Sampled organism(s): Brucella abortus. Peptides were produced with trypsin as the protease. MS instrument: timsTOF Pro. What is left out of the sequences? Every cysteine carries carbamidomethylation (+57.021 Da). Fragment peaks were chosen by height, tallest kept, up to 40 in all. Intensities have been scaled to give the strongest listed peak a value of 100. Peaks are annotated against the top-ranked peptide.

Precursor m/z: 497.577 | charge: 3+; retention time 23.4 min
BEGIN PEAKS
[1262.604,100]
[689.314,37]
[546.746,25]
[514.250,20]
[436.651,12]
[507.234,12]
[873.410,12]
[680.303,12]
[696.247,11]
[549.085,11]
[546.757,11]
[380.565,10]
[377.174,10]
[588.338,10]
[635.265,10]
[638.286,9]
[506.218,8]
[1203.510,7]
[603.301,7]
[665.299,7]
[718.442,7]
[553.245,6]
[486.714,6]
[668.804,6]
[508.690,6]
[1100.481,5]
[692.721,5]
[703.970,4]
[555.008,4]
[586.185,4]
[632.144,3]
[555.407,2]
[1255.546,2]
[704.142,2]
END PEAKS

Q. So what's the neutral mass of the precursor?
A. 1489.709 Da = 3 × (m/z − 1.00728).

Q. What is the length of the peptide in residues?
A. It has 13 residues.

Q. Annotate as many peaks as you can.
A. y3 +SDR 377.174, y4 +E 506.218, y9^2 546.746, y10^2 +I 603.301, y11 +G 1262.604, y12^2 +D 689.314, y7-17 873.410, y12-18^2 680.303

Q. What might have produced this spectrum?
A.
1. IDGISDLRDESDR, secure, 99%

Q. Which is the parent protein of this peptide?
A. DNA gyrase subunit A (gyrA, Q57D40), residues 289 to 301.

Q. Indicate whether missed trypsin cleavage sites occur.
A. 1 missed, following R8.

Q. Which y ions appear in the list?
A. y3, y4, y9, y10, y11 and y12.